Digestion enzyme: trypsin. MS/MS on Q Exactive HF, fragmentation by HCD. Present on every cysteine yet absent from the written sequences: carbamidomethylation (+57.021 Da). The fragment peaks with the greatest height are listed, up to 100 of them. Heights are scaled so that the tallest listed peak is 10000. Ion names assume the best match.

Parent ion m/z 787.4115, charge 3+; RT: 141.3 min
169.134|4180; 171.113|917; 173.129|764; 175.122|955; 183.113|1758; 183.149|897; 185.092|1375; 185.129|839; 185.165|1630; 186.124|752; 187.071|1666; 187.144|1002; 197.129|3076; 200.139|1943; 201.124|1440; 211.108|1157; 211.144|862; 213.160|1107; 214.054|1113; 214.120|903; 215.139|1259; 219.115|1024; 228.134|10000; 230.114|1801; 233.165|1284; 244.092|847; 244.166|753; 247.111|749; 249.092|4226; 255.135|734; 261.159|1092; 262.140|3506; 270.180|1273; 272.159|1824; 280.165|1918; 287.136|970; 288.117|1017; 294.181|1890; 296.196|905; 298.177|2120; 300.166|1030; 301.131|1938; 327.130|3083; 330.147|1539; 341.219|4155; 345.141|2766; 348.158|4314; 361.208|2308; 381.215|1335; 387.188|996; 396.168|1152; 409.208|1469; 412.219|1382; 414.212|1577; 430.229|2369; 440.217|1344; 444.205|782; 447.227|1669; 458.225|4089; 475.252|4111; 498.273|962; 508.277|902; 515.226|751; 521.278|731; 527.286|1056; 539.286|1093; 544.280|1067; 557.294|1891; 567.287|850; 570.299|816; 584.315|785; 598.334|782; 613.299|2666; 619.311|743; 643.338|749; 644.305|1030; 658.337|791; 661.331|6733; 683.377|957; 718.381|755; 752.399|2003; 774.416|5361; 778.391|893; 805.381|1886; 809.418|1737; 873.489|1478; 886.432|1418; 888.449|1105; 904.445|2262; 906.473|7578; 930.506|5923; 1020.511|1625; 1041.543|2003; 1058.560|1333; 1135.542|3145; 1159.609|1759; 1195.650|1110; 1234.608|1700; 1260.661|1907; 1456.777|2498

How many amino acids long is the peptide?
The peptide has 22 residues.

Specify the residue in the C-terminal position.
Residue: lysine (K).

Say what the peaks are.
262.140 is y2, 361.208 is y3, 475.252 is y4, 661.331 is y5, 774.416 is y6, 873.489 is y7, 930.506 is y8, 1058.560 is y9, 1159.609 is y10, 1260.661 is y11, 1456.777 is y13, 187.071 is b2, 288.117 is b3, 345.141 is b4, 458.225 is b5, 557.294 is b6, 658.337 is b7, 805.381 is b8, 904.445 is b9, 644.305 is y5-NH3, 1041.543 is y9-NH3, 327.130 is b4-H2O, 440.217 is b5-H2O, 539.286 is b6-H2O, 886.432 is b9-H2O, 430.229 is a5, 270.180 is int GIV, 272.159 is int TGI, 280.165 is int PVT-H2O, 287.136 is int TQG, 296.196 is int VPV, 298.177 is int PVT, 330.147 is int VTM(+15.99)-H2O, 348.158 is int VTM(+15.99), 387.188 is int DTGI, 414.212 is int IWN, 447.227 is int VTM(+15.99)V, 515.226 is int WNVD, 527.286 is int PVTTQ

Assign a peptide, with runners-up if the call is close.
ADTGIVTM(+15.99)VPVTTQGVIWNVDK, 0.99